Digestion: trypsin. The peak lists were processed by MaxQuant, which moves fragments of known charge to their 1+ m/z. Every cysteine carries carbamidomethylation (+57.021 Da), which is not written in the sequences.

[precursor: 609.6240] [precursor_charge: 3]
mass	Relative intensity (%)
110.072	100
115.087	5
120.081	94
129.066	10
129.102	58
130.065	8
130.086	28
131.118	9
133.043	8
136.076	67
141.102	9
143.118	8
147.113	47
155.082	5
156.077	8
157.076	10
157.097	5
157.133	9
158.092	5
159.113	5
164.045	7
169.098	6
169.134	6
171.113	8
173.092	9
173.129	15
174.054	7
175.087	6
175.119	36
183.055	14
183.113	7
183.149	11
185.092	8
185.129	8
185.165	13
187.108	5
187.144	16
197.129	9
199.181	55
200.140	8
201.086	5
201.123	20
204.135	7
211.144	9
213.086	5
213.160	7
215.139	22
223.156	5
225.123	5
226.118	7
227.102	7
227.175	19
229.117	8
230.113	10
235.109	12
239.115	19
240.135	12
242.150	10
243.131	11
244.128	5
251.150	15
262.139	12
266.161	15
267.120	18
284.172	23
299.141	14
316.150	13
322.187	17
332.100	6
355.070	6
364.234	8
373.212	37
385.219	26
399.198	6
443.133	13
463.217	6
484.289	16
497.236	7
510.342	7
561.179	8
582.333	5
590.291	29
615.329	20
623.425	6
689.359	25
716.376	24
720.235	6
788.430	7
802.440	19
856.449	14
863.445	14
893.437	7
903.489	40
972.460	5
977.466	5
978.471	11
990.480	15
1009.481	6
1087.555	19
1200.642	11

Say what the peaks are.
147.113 y1 +K
284.172 y2 +H
385.219 y3 +T
484.289 y4 +V
615.329 y5 +M
716.376 y6 +T
863.445 y7 +F
978.471 y8 +D
227.175 b2 +IL
129.102 y1-18
130.086 y1-17
266.161 y2-18
199.181 a2
332.100 internal-CNG
110.072 immonium H
120.081 immonium F
133.043 immonium C(cam)
136.076 immonium Y

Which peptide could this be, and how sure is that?
ILQCNGYDFTMVTHK
Certainty: 99%

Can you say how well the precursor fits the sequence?
The computed m/z is 609.6237; the error is therefore +0.6 ppm.

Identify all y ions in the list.
y1, y2, y3, y4, y5, y6, y7 and y8.